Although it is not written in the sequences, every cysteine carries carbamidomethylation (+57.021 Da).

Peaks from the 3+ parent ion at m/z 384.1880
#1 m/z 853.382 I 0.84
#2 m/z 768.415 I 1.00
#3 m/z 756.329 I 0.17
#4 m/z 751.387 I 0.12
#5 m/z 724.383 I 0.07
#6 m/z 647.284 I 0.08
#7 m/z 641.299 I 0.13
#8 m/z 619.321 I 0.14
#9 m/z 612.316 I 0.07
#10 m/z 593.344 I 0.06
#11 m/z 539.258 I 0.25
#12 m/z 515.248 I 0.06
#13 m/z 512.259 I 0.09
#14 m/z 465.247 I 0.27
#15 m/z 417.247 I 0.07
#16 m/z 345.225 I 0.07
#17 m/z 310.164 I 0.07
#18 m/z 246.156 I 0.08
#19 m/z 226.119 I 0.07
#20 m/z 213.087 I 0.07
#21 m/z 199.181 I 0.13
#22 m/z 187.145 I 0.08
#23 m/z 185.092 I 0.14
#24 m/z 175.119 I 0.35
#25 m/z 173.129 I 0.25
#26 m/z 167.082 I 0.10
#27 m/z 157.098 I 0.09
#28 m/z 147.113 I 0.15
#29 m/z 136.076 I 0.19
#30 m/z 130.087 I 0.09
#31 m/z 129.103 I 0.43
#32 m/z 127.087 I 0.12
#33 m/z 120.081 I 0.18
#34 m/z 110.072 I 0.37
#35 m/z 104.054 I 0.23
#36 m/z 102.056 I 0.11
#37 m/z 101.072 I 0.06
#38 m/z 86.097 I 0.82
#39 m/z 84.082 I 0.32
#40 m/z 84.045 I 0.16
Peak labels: 175.119: y1 | 246.156: y2 | 512.259: y4 | 641.299: y5 | 756.329: y6 | 853.382: y7 | 185.092: b2 | 167.082: b2-H2O | 157.098: a2 | 84.045: Imm-E-H2O | 86.097: Imm-L/I | 102.056: Imm-E | 110.072: Imm-H
ID: PSLPDEEHAR
Reliability: 0.99
Other possibilities: -
Mods: none | Error: +0.6 ppm | Share of listed intensity explained: 42% | Cleavages seen: 7 of 9 | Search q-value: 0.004

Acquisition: Species sampled: Enterobacter cloacae. Sample conditions: strain: ATCC 23355; material: cell lysate; extract: streptavidin enrichment of click-labelled proteins. The digesting enzyme was trypsin. Spectrometer: Q Exactive Plus. Multiply charged fragments may be listed at their singly charged m/z, since the data were charge-deconvoluted.